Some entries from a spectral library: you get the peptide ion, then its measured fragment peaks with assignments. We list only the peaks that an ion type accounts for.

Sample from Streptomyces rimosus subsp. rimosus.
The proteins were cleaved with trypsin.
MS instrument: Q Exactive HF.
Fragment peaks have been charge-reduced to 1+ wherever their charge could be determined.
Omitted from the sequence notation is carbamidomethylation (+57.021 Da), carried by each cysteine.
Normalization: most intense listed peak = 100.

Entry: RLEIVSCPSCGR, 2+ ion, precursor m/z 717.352
{157.109, 26} y1-H2O,
{175.119, 85} y1,
{399.236, 47} b3,
{559.231, 33} y5-NH3,
{611.385, 38} b5,
{708.347, 74} precursor-H2O++,
{823.317, 36} y7,
{858.448, 69} b7,
{922.388, 48} y8,
{1035.471, 54} y9,
{1042.542, 22} b9,
{1164.519, 29} y10,
{1202.555, 29} b10,
{1259.584, 36} b11,
{1277.601, 100} y11
Confidence: 0.99

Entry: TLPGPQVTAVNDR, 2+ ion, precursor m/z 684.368
{101.072, 6} immonium Q,
{155.082, 9} internal PG,
{175.120, 31} y1,
{187.145, 18} a2,
{215.140, 5} b2,
{226.119, 10} internal PQ,
{228.135, 7} internal QV,
{283.141, 4} internal GPQ,
{290.147, 7} y2,
{325.188, 4} internal PQV,
{380.194, 8} internal PGPQ,
{404.190, 4} y3,
{479.262, 8} internal PGPQV,
{503.260, 4} y4,
{574.296, 8} y5,
{675.345, 37} y6,
{774.413, 26} y7,
{902.467, 7} y8,
{982.505, 5} y9-NH3,
{999.524, 44} y9,
{1056.547, 20} y10,
{1136.577, 3} y11-NH3,
{1153.600, 100} y11
Confidence: 0.99